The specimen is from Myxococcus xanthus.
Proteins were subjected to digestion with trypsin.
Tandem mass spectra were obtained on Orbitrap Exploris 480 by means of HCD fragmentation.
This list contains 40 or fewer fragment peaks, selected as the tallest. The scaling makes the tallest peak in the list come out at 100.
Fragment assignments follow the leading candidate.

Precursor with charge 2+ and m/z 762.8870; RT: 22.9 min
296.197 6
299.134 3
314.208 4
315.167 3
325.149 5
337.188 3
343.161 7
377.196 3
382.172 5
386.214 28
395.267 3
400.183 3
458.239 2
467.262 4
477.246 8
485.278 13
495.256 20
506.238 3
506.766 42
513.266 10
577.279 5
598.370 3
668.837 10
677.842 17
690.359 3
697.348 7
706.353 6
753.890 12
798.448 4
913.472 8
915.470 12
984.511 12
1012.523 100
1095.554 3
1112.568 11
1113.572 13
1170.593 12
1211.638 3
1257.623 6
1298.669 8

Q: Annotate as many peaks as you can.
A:
y3: 377.196
y4: 506.238
y5: 577.279
y6: 690.359
y8: 915.470
y8 2+: 458.239
y9: 1012.523
y9 2+: 506.766
y10: 1113.572
y11: 1170.593
y12: 1257.623
y13 2+: 677.842
y14 2+: 706.353
b6: 513.266
y10-H2O: 1095.554
y13-H2O 2+: 668.837
y14-H2O 2+: 697.348
b4-H2O: 337.188
b6-H2O: 495.256
prec-H2O 2+: 753.890
int GPSG: 299.134
int PSGT: 343.161

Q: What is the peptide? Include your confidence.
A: LGPSGTPPQLAEAMR
Assignment confidence: 90%
Runners-up: nothing close

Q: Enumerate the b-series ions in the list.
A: b6.

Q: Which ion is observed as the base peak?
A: m/z 1012.523 is assigned as y9, that is, the last 9 residues (PPQLAEAMR), charge 1+.

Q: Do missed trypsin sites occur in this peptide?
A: None present.

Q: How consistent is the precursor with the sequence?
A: By calculation the m/z is 762.8956, which means an error of -11.3 ppm.